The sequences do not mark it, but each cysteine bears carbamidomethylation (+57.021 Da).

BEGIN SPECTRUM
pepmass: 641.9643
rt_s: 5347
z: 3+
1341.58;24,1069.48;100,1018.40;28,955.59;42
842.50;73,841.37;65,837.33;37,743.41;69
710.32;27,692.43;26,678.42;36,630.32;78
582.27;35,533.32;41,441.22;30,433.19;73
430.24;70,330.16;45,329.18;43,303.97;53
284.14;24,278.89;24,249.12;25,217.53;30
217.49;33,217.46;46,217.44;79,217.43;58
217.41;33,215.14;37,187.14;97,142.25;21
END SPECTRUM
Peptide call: SPYDYTQYYLAEPWK - 90%
PTMs: none
Calculated monoisotopic mass: 1922.8727 Da
Precursor error: -0.8 ppm
Matched intensity: 19%
Bond coverage: 4 of 14
Source protein: Green-sensitive opsin-1 (opn1mw1, Q9W6A5)
Fragment ions: y_3 at 430.24 | y_5 at 630.32 | y_6 at 743.41 | b_7-H2O at 837.33 | b_8 at 1018.40
Another precursor seems to contribute: TLDLMQMEFR, charge 2, m/z 642.31; its peaks: b_2 at 215.14 | b_3 at 330.16 | y_4 at 582.27 | y_6 at 841.37 | y_8 at 1069.48

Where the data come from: The sample was obtained from Danio rerio. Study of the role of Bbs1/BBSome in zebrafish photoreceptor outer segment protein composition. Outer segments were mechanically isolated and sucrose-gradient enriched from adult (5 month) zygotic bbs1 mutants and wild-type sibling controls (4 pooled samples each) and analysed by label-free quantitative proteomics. The digest was prepared with trypsin. Acquisition details: instrument Q Exactive HF, fragmentation HCD.